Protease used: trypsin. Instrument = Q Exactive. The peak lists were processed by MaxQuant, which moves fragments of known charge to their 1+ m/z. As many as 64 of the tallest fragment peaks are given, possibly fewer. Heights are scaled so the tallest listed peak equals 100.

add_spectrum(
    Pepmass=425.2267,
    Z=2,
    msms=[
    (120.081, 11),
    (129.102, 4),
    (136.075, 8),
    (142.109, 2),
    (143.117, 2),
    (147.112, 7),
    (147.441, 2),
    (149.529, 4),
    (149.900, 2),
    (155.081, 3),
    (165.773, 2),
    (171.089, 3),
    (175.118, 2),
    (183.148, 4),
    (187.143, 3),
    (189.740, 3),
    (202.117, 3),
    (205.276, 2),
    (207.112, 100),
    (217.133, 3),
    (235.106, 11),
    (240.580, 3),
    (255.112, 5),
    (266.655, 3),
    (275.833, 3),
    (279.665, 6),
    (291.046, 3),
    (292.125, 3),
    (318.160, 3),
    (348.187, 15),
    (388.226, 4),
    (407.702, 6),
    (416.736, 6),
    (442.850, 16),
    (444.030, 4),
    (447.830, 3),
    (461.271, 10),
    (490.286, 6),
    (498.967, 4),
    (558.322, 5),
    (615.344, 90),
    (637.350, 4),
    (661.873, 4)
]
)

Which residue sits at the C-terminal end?
Lysine (K).

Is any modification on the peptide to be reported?
No.

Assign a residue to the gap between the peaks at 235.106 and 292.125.
The residue matching the gap of 57.019 is glycine (G), residue mass 57.021.

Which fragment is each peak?
147.112 y1 | 348.187 y3 | 461.271 y4 | 558.322 y5 | 279.665 y5^2 | 615.344 y6 | 235.106 b2 | 292.125 b3 | 129.102 y1-H2O | 207.112 a2 | 155.081 GP internal | 120.081 imm F

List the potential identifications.
SFGPLSNK - secure